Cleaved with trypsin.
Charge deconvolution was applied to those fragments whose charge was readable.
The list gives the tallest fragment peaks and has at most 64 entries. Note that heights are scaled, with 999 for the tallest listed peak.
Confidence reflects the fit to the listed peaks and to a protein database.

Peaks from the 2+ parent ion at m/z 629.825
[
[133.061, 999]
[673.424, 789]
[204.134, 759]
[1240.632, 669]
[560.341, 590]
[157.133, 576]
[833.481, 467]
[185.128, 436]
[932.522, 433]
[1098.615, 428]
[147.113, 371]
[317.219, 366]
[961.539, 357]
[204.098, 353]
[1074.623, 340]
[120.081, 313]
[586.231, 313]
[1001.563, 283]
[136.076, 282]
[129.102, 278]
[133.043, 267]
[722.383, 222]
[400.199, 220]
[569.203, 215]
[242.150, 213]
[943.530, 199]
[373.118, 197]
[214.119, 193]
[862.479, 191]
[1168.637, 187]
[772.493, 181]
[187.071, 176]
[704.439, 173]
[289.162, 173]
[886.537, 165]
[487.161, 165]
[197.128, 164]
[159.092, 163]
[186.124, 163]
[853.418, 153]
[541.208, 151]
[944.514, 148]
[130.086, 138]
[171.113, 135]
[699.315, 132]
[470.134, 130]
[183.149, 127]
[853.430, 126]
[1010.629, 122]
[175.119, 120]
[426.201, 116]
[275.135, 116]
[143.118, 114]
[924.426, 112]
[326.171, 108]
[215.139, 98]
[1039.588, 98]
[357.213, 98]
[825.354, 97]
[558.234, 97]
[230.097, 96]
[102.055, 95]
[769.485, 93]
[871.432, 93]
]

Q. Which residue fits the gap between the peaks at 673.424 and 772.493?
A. The gap comes to 99.069. The residue that fits is valine (V), residue mass 99.068.

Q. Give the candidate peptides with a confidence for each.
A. C(+57.02)PDNVIGSVIGK
Match probability: 99%

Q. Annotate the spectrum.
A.
129.102 → y1-H2O
130.086 → y1-NH3
133.043 → a1
147.113 → y1
186.124 → y2-H2O
204.134 → y2
230.097 → a2
317.219 → y3
357.213 → internal-VIGS
373.118 → b3
426.201 → internal-PDNV
470.134 → b4-NH3
487.161 → b4
558.234 → a5
560.341 → y6
569.203 → b5-NH3
586.231 → b5
673.424 → y7
699.315 → b6
772.493 → y8
825.354 → b8-H2O
886.537 → y9
924.426 → b9-H2O
1001.563 → y10
1098.615 → y11

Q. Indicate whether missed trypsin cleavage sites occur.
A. No, none.

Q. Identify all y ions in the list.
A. y1, y2, y3, y6, y7, y8, y9, y10 and y11.

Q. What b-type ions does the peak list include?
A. b3, b4, b5 and b6.